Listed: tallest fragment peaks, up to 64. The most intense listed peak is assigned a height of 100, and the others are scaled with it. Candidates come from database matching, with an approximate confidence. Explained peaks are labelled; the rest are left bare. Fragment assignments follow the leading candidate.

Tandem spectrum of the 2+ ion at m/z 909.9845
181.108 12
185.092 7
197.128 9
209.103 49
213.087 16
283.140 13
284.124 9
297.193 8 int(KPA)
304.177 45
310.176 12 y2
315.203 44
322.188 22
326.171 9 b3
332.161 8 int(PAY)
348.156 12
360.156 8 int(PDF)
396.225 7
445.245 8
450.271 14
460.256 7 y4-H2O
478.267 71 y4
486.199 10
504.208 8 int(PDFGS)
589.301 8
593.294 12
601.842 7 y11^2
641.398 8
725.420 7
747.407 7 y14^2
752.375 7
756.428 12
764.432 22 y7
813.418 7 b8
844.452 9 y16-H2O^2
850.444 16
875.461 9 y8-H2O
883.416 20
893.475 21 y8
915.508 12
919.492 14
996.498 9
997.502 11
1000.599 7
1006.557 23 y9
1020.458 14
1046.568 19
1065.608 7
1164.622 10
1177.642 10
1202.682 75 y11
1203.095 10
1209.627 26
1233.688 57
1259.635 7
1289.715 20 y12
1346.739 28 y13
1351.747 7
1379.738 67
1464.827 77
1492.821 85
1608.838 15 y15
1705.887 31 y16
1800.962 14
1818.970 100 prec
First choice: LPDFGSPVIEGTKPAYK
Certainty: 99%
Not ruled out: n/a
Modifications: none | Molecular formula: C85H131N19O25 | Calculated monoisotopic mass: 1817.9564 Da | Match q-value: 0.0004 | Protein match: Acetyl-CoA carboxylase (ACC1, Q00955) | Location: 785-801 | Organism: Saccharomyces cerevisiae | Precursor neutral mass: 1817.954 Da | Cleavage: one end was not made by the enzyme | Order not fixed by the main ion series: P7-V8, G11-K13, P14-A15, Y16-K17

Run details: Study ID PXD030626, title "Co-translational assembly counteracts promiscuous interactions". Organism of origin: Saccharomyces cerevisiae. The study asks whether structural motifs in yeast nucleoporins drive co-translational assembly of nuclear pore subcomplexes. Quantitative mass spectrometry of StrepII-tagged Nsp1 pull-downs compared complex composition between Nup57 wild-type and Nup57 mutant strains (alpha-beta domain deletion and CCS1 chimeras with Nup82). Digestion was done with trypsin. Acquired on Orbitrap Fusion Lumos. The software merged each recognised isotope cluster into one peak at charge 1.